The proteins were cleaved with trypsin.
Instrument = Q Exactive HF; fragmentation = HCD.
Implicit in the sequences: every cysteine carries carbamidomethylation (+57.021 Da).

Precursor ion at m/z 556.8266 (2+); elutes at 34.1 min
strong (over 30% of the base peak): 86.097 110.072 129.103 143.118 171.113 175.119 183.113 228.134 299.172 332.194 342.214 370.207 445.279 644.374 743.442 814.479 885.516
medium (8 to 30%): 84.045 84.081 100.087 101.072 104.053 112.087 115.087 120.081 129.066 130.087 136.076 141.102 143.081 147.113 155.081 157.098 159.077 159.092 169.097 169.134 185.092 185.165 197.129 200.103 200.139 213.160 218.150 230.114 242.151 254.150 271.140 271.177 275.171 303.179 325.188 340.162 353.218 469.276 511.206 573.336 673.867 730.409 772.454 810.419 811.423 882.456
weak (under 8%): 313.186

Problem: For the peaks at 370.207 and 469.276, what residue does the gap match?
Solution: Observed difference: 99.069. Matching residue: valine (V). Residue mass: 99.068.

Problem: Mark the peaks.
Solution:
147.11	y1
218.15	y2
275.17	y3
332.19	y4
445.28	y5
573.34	y6
644.37	y7
743.44	y8
814.48	y9
885.52	y10
129.07	b2
228.13	b3
299.17	b4
370.21	b5
469.28	b6
129.10	y1-H2O
130.09	y1-NH3
101.07	a2
200.14	a3
271.18	a4
342.21	a5
115.09	internal-AA-CO
143.08	internal-AA
143.12	internal-VA-CO
157.10	internal-GV
171.11	internal-VA
200.10	internal-AQ
242.15	internal-QL
313.19	internal-AQL
84.05	imm(Q-NH3)
84.08	imm(K-NH3)
86.10	imm(L/I)

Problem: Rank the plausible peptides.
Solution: AGVAAVAQLGGAK
Match confidence: near certain, 99%

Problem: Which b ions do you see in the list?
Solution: b2, b3, b4, b5 and b6.

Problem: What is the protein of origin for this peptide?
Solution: Dihydroxyacetone kinase subunit DhaL (dhaL, A0ABY6I0F1), residues 111 to 123.